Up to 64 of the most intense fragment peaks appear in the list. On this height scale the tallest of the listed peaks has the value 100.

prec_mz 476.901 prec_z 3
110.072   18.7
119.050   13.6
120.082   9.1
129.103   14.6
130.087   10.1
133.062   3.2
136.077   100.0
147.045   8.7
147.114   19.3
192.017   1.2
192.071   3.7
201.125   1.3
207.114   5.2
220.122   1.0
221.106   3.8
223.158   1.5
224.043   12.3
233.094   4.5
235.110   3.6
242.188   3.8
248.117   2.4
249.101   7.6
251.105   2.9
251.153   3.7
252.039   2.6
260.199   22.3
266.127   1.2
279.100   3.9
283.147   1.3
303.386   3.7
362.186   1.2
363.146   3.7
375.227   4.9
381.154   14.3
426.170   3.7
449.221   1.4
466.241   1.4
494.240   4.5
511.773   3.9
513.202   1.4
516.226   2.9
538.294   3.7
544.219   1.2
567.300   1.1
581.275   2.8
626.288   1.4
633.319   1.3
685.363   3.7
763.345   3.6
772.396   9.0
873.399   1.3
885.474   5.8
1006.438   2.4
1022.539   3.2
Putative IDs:
1. YDQHLSFYDLK, 0.99
Modified residues: none | Chemical formula: C67H93N15O20 | Theoretical neutral mass: 1427.6721 Da | Bonds covered: 10 of 10 | Precursor neutral mass: 1427.681 Da | Residues the ladder does not order: none
Peak identities: [(147.11, "y1"), (260.20, "y2"), (375.23, "y3"), (538.29, "y4"), (685.36, "y5"), (772.40, "y6"), (885.47, "y7"), (1022.54, "y8"), (511.77, "y8++"), (633.32, "y10++"), (279.10, "b2"), (544.22, "b4"), (129.10, "y1-H2O"), (130.09, "y1-NH3"), (242.19, "y2-H2O"), (873.40, "b7-H2O"), (251.11, "a2"), (516.23, "a4"), (201.13, "int(LS)"), (207.11, "int(SF-CO)"), (223.16, "int(HL-CO)"), (235.11, "int(SF)"), (251.15, "int(HL)"), (266.13, "int(QH)"), (381.15, "int(DQH)"), (426.17, "int(FYD)"), (466.24, "int(QHLS)"), (494.24, "int(DQHL)"), (513.20, "int(SFYD)"), (110.07, "imm. H"), (120.08, "imm. F"), (136.08, "imm. Y")]

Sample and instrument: Digested with trypsin. Which instrument and fragmentation? Q Exactive HF and HCD.